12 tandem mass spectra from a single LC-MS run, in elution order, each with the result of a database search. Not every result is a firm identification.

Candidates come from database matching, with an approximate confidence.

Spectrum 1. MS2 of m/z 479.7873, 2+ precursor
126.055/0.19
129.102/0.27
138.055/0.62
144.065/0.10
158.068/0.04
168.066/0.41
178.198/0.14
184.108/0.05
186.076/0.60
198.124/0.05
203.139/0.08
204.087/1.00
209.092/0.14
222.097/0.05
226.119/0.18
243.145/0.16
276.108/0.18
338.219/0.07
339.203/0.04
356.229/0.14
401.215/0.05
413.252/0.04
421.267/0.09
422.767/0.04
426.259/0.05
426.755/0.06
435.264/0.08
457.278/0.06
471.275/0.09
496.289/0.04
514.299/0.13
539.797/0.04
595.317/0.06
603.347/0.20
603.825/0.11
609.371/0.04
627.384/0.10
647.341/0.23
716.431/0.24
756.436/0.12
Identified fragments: 203.139 y2 +LA | 603.347 y6 | 716.431 y7 +L | 422.767 y8++ +K | 243.145 b2 +NK | 356.229 b3 +L | 457.278 b4 +T | 514.299 b5 +G | 756.436 b7 +NK | 435.264 b8++ +L | 226.119 b2-NH3 | 338.219 b3-H2O | 339.203 b3-NH3 | 496.289 b5-H2O | 426.259 b8-H2O++ | 426.755 b8-NH3++ | 471.275 precursor-NH3++ | 401.215 int(TGNK) | 413.252 int(GNKL)
Ranked matches:
#1 NKLTGNKLA 0.99
Monoisotopic mass: 957.5607 Da; Species: Physcomitrium patens

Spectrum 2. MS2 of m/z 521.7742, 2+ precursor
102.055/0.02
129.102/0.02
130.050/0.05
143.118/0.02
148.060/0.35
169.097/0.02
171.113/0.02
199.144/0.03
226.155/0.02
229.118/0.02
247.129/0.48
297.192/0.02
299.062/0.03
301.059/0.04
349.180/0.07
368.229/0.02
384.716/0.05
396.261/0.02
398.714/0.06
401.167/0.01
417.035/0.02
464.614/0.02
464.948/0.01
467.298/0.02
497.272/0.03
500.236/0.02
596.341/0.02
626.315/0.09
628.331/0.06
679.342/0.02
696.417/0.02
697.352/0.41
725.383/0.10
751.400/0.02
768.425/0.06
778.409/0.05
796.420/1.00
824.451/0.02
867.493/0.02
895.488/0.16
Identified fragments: no ion series assigned
Ranked matches: none found

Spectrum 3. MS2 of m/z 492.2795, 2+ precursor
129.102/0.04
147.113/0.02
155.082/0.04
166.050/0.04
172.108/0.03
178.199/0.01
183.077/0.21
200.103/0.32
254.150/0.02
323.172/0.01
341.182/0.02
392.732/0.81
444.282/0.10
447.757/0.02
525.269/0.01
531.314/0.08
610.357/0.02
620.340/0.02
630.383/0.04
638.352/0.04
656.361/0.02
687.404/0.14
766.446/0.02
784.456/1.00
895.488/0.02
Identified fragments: 147.113 y1 +K | 444.282 y4 +PSL | 531.314 y5 +S | 630.383 y6 +V | 687.404 y7 +G | 784.456 y8 +P | 392.732 y8++ | 200.103 b2 +AQ | 129.102 y1-H2O | 766.446 y8-H2O | 895.488 y9-NH3 | 447.757 y9-H2O++ | 183.077 b2-NH3 | 172.108 a2 | 155.082 int(PG) | 254.150 int(PGV) | 341.182 int(PGVS) | 525.269 int(PGVSPS)
Ranked matches:
#1 AQPGVSPSLK 0.99
Monoisotopic mass: 982.5447 Da

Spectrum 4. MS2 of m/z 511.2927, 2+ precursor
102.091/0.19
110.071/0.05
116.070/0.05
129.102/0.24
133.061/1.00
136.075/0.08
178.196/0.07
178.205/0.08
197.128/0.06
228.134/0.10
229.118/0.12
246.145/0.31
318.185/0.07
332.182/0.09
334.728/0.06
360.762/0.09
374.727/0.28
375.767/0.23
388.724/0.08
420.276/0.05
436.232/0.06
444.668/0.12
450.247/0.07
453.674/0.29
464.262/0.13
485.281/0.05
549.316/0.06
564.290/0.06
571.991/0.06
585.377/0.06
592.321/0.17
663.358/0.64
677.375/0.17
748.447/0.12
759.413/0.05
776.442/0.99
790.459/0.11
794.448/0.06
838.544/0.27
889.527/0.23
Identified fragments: 133.061 y1 +N | 246.145 y2 +L | 794.448 y7 | 228.134 b2 +VQ | 464.262 b4 +VH | 592.321 b5 +Q | 663.358 b6 +A | 332.182 b6++ | 776.442 b7 +L | 388.724 b7++ | 889.527 b8 +L | 229.118 y2-NH3 | 759.413 b7-NH3 | 748.447 a7 | 436.232 int(VHQA) | 450.247 int(HQAL) | 110.071 imm. H
Ranked matches:
#1 VQVHQALLN 0.95
Monoisotopic mass: 1020.5716 Da; Species: Physcomitrium patens

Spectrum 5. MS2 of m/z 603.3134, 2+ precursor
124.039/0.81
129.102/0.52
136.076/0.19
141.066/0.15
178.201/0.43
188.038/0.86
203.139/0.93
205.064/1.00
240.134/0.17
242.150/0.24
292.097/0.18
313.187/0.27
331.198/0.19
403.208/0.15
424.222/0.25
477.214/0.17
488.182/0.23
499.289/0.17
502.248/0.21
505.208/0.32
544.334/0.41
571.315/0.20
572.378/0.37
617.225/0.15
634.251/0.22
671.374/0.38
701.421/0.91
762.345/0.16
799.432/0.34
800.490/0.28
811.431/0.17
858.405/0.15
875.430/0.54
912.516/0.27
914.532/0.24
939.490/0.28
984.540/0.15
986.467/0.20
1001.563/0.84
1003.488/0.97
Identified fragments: 203.139 y2 +LA | 331.198 y3 +Q | 572.378 y5 +KI | 701.421 y6 +E | 800.490 y7 +V | 914.532 y8 +N | 1001.563 y9 +S | 205.064 b2 +GM[+15.9949] | 292.097 b3 +S | 505.208 b5 +NV | 634.251 b6 +E | 762.345 b7 +K | 875.430 b8 +I | 1003.488 b9 +Q | 502.248 b9++ | 313.187 y3-H2O | 984.540 y9-NH3 | 141.066 b2-CH4SO | 488.182 b5-NH3 | 617.225 b6-NH3 | 811.431 b8-CH4SO | 858.405 b8-NH3 | 939.490 b9-CH4SO | 986.467 b9-NH3 | 477.214 a5 | 571.315 precursor-CH4SO++ | 242.150 int(IQ) | 499.289 int(EKIQ)
Ranked matches:
#1 GM[+15.9949]SNVEKIQLA 0.99
Monoisotopic mass: 1204.6122 Da; Species: Physcomitrium patens

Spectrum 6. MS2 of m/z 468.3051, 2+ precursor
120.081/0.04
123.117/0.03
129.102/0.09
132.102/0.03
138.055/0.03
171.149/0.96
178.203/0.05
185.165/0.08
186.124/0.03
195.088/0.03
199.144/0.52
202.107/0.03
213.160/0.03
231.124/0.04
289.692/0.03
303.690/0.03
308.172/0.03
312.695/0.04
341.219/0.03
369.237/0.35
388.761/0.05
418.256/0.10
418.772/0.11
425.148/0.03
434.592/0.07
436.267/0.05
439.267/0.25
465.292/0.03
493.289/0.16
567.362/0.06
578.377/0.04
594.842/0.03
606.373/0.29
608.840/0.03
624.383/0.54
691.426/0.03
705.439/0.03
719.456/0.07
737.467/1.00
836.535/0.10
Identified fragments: 132.102 y1 +L | 439.267 y4 +HGL | 567.362 y5 +K | 624.383 y6 +G | 312.695 y6++ | 737.467 y7 +I | 369.237 y7++ | 836.535 y8 +V | 418.772 y8++ | 199.144 b2 +VV | 691.426 b7 | 171.149 a2 | 185.165 int(VI-CO) | 186.124 int(GK) | 195.088 int(HG) | 213.160 int(VI) | 308.172 int(HGL) | 436.267 int(IGKH)
Ranked matches:
#1 VVIGKHGLL 0.99
Monoisotopic mass: 934.5964 Da; Species: Physcomitrium patens

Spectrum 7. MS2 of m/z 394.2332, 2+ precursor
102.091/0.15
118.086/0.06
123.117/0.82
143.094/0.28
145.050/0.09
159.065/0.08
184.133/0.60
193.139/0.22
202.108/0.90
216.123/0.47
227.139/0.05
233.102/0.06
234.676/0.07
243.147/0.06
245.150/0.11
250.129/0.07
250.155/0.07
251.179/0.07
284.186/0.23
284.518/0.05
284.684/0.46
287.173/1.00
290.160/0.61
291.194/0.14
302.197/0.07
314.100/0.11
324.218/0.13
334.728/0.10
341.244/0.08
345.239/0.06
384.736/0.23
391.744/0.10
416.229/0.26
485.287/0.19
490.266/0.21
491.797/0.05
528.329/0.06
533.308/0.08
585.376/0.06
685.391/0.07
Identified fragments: no ion series assigned
Ranked matches: no confident match

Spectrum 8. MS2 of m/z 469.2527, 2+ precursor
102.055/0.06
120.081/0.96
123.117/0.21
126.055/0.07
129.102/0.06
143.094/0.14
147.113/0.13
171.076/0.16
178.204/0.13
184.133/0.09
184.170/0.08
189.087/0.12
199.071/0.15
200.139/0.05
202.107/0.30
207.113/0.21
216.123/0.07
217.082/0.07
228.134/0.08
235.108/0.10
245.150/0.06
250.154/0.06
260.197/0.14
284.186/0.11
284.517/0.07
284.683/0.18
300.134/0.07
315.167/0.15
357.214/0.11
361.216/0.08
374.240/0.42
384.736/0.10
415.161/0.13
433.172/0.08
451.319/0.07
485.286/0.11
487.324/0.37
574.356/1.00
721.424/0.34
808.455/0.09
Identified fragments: 147.113 y1 +K | 260.197 y2 +L | 374.240 y3 +N | 487.324 y4 +I | 574.356 y5 +S | 721.424 y6 +F | 361.216 y6++ | 808.455 y7 +S | 217.082 b2 +ES | 129.102 y1-H2O | 357.214 y3-NH3 | 199.071 b2-H2O | 433.172 b4-H2O | 102.055 a1 | 189.087 a2 | 200.139 int(IN-CO) | 207.113 int(SF-CO) | 228.134 int(IN) | 235.108 int(SF) | 315.167 int(SIN) | 120.081 imm. F
Ranked matches:
#1 ESFSINLK 0.99
Monoisotopic mass: 936.4916 Da; Species: Physcomitrium patens

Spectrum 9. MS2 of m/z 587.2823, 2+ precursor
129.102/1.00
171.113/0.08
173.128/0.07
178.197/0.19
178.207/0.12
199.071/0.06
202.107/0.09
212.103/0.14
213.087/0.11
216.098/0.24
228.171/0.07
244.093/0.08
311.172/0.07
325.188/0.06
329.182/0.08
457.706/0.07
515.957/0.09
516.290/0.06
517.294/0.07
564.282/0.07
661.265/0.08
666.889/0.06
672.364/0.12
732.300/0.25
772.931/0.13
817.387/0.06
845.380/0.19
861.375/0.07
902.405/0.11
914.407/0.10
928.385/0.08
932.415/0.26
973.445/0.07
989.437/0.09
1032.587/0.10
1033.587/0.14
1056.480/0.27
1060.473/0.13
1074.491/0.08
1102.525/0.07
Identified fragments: 732.300 y7 | 932.415 y9 +SI | 989.437 y10 +G | 1060.473 y11 +A | 329.182 b4 | 845.380 b9 | 1056.480 b11 +PN | 914.407 y9-H2O | 311.172 b4-H2O | 817.387 a9 | 216.098 int(AGS)
Ranked matches:
#1 IAGSIGCENPNV 0.95
Monoisotopic mass: 1172.5496 Da; Species: Physcomitrium patens

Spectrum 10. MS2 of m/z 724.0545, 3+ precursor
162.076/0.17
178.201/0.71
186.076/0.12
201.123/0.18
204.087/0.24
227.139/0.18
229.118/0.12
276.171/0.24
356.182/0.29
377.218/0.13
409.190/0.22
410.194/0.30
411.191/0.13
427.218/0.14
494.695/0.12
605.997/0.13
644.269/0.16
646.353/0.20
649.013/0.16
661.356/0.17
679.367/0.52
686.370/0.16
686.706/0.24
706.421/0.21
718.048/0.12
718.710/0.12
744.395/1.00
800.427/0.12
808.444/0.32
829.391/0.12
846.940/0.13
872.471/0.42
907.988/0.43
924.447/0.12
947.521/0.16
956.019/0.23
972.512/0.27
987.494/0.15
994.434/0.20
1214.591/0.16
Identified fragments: 744.395 y14++ | 808.444 y15++ +K | 872.471 y16++ +Q | 907.988 y17++ +A | 972.512 y18++ +E | 686.370 y19+++ +L | 227.139 b2 +[+42.0106]-AL | 356.182 b3 +E | 427.218 b4 +A | 718.048 precursor-H2O+++ | 686.706 y19+++ isotope
Ranked matches:
#1 [+42.0106]-ALEAQKPAGRVVLMDGSMVR 0.90
Monoisotopic mass: 2169.1398 Da; Species: Physcomitrium patens

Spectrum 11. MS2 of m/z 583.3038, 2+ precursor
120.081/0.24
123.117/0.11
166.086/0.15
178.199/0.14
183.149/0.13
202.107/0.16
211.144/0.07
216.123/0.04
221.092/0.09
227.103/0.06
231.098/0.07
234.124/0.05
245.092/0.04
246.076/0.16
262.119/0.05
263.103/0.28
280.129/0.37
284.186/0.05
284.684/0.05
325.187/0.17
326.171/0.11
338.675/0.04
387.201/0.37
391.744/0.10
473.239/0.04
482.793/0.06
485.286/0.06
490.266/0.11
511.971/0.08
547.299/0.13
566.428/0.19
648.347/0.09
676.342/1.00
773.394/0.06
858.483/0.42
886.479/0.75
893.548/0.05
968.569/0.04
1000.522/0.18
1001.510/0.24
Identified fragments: 166.086 y1 +F | 280.129 y2 +N | 490.266 y4 +PI | 547.299 b5 | 676.342 b6 +E | 338.675 b6++ | 773.394 b7 +P | 387.201 b7++ | 886.479 b8 +I | 1000.522 b9 +N | 262.119 y2-H2O | 263.103 y2-NH3 | 473.239 y4-NH3 | 648.347 a6 | 858.483 a8 | 183.149 int(PI-CO) | 211.144 int(PI) | 227.103 int(EP) | 325.187 int(PIN) | 120.081 imm. F
Ranked matches:
#1 YRGGLEPINF 0.90
Monoisotopic mass: 1164.5928 Da; Species: Gallus gallus

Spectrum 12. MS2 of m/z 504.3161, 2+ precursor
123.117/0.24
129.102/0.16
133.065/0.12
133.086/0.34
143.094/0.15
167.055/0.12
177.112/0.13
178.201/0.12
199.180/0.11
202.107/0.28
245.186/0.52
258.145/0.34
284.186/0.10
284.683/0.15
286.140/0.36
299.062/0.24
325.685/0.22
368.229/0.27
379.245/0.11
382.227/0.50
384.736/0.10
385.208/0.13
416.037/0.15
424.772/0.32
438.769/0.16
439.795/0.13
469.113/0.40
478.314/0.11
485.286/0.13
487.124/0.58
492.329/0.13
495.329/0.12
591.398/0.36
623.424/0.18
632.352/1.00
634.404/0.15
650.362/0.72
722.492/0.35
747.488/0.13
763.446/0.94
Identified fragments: 245.186 y2 +LL | 495.329 y4 +HI | 623.424 y5 +K | 722.492 y6 +V | 439.795 y8++ +GV | 286.140 b3 +[+42.0106]-SGV | 385.208 b4 +V | 650.362 b6 +KH | 325.685 b6++ | 763.446 b7 +I | 382.227 b7++ | 438.769 b8++ +L | 632.352 b6-H2O | 258.145 a3 | 379.245 int(KHI) | 478.314 int(VKHI) | 492.329 int(KHIL)
Ranked matches:
#1 [+42.0106]-SGVVKHILL 0.99
Monoisotopic mass: 1006.6175 Da; Species: Physcomitrium patens

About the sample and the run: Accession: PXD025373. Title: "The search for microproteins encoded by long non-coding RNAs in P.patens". The sample analysed here came from Physcomitrium patens. Conditions of this sample: material: gametophore; extract: endogenous peptides. Sample preparation did not include digestion with a protease. Acquired on Q Exactive HF with HCD.